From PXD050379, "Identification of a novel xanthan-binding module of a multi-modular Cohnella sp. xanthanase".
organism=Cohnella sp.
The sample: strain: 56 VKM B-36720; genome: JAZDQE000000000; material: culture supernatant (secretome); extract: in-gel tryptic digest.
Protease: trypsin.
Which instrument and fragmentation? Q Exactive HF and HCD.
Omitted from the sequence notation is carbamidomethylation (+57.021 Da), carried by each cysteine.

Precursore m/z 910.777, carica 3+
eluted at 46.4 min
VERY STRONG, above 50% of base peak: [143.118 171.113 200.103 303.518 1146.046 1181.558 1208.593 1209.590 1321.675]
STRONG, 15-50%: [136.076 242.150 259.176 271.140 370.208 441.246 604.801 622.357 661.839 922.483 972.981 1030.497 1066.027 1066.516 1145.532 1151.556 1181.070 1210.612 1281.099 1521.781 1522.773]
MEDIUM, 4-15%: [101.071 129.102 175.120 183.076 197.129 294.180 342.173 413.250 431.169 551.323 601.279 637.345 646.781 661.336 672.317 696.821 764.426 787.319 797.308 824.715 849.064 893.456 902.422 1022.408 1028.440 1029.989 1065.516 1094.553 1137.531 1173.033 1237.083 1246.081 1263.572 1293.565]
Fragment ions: b2+ (171.113) | y13+ iso1 (1209.590) | y13+ (1208.593) | a2+ (143.118) | int AQ (200.103) | y14+ (1321.675) | b3+ (242.150) | y24++ (1181.070) | y13++ (604.801) | y21++ iso1 (1030.497) | y12+ (1151.556) | b4+ (370.208) | immonium Y (136.076) | int AQA (271.140) | y23++ (1145.532) | y5+ (622.357) | y16+ iso1 (1522.773) | y9+ (922.483) | y16+ (1521.781) | b5+ (441.246) | y21++ (1029.989) | b6+ (601.279) | y22++ (1065.516) | immonium Q (101.071) | a5+ (413.250) | y7+ (764.426) | b7+ (672.317) | y11+ (1094.553) | b13-NH3+ (1293.565) | int AQAC (431.169) | y14++ (661.336) | b11-H2O+ (1028.440) | y2+ (294.180) | y4+ (551.323) | y1-H2O+ (129.102)
Leading candidate: AVAQACADTSAYTVIGGGDSAAAAEKFK, probability 99%
PTMs: only the fixed ones
Chemical formula: C116H184N32O42S
Calculated monoisotopic mass: 2729.2967 Da
Bonds covered: 16 of 27
Protein match: Phosphoglycerate kinase (pgk, A0ABT6TPL5)
Neutral mass: 2729.309 Da